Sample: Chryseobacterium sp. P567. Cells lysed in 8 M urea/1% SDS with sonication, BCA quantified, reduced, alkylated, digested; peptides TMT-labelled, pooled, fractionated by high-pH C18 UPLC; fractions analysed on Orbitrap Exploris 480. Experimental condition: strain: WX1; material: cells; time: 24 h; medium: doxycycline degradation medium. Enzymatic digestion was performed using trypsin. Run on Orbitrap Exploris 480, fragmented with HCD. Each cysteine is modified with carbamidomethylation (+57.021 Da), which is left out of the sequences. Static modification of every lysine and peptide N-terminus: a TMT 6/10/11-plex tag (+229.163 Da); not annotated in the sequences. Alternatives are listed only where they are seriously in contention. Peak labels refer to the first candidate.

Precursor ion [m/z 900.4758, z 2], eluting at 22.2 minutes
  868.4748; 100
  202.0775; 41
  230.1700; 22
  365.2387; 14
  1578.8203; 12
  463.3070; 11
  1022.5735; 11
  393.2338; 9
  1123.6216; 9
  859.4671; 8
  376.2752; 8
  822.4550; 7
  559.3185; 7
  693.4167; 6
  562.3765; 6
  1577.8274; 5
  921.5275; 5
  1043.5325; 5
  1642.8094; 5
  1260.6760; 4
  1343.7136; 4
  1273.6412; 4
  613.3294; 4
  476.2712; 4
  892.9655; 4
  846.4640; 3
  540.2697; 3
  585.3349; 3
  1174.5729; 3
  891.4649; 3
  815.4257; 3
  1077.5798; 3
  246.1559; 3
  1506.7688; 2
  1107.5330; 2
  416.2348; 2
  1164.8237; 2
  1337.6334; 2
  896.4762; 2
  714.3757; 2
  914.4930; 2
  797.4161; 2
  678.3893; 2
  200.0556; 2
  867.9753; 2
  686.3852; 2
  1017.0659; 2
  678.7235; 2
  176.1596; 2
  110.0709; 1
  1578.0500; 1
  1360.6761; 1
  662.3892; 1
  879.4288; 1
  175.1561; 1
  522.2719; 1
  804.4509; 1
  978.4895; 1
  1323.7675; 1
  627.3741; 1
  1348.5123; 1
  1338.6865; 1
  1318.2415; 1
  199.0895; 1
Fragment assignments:
m/z 110.07: imm(H)
m/z 230.17: intact tag
m/z 365.24: a1
m/z 376.28: y1
m/z 393.23: b1
m/z 463.31: y2
m/z 476.27: b2-CH4SO
m/z 540.27: b2
m/z 562.38: y3
m/z 613.33: b3-CH4SO
m/z 693.42: y4
m/z 714.38: b4-CH4SO
m/z 804.45: y5-H2O
m/z 815.43: b5-CH4SO
m/z 822.46: y5
m/z 868.47: p-CH4SO^2
m/z 879.43: b5
m/z 891.46: p-H2O^2
m/z 914.49: b6-CH4SO
m/z 921.53: y6
m/z 978.49: b6
m/z 1022.57: y7
m/z 1043.53: b7-CH4SO
m/z 1107.53: b7
m/z 1123.62: y8
m/z 1174.57: b8-CH4SO
m/z 1260.68: y9
m/z 1273.64: b9-CH4SO
m/z 1337.63: b9
m/z 1343.71: y10-CH4SO
m/z 1360.68: b10-CH4SO
Peptide matches:
- YM[Oxidation]HTTVEMVSK, very high
Modifications: oxidation on M2 | Calculated mass: 1798.9363 Da | Cleavages seen: 10 of 10 | Observed mass: 1798.937 Da